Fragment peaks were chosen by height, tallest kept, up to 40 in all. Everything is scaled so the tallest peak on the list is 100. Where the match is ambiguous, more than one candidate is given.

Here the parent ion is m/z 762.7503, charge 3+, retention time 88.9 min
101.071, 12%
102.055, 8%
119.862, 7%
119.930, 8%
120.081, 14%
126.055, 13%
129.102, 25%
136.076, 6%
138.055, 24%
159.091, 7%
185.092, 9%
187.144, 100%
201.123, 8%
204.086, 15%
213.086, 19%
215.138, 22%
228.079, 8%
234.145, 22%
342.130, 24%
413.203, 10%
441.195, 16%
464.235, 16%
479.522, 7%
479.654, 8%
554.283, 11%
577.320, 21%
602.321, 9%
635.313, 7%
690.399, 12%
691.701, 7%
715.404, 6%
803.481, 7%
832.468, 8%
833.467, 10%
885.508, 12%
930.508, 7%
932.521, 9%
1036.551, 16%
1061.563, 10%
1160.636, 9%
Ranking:
1. TLPDEVLTKEVEELILTESK - 0.99
Chemical formula: C101H172N22O37 | Calculated mass: 2285.2254 Da | Protein match: Apoptosis inhibitor 5 (API5, Q9BZZ5) | Residues: 161-180 | Measured neutral mass: 2285.229 Da
Ion assignments:
234.145	y2
464.235	y4
577.320	y5
690.399	y6
803.481	y7
932.521	y8
1061.563	y9
1160.636	y10
930.508	y16++
1036.551	y18++
215.138	b2
129.102	y1-H2O
187.144	a2
185.092	int(PD-CO)
213.086	int(PD)
342.130	int(PDE)
441.195	int(PDEV)
554.283	int(PDEVL)
102.055	E immonium

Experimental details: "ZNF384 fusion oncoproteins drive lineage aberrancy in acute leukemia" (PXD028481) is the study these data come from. Organism of origin: Homo sapiens. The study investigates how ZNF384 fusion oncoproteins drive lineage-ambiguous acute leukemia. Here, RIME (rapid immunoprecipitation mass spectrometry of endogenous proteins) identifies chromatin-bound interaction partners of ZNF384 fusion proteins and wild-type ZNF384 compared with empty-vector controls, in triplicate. Peptides were generated by digestion with trypsin. The peptide ions were fragmented by HCD; the mass spectrometer was Q Exactive.